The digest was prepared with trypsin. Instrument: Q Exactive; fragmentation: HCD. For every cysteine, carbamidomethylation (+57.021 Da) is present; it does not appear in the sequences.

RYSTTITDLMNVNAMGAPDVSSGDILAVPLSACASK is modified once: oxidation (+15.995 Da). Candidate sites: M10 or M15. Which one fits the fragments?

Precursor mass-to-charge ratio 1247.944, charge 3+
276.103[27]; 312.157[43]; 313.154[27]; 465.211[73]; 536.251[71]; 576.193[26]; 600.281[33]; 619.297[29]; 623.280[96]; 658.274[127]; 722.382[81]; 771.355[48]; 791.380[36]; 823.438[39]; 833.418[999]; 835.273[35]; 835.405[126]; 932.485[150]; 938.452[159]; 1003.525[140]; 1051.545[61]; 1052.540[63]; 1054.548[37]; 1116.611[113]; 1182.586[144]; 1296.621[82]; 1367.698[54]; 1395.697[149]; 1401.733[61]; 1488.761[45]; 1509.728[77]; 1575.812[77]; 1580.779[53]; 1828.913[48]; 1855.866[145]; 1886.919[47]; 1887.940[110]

The peptide is RYSTTITDLMNVNAM(ox)GAPDVSSGDILAVPLSACASK; the site is M15. Supporting ion data: b10 at 1182.586, b11 at 1296.621 and b12 at 1395.697. Fit: M15, not M10.

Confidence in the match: 99%
Fragment ions:
- 276.103: int(AM(ox)G)
- 312.157: int(PDV)
- 465.211: y4
- 536.251: y5
- 600.281: int(PLSACA)
- 623.280: y6
- 722.382: b6
- 823.438: b7
- 833.418: y8
- 932.485: y9
- 938.452: b8
- 1003.525: y10
- 1051.545: b9
- 1052.540: b9 M+1
- 1116.611: y11
- 1182.586: b10
- 1296.621: b11
- 1367.698: a12
- 1395.697: b12
- 1401.733: y14
- 1488.761: y15
- 1509.728: b13
- 1575.812: y16
- 1580.779: b14
- 1855.866: b17
- 1886.919: y19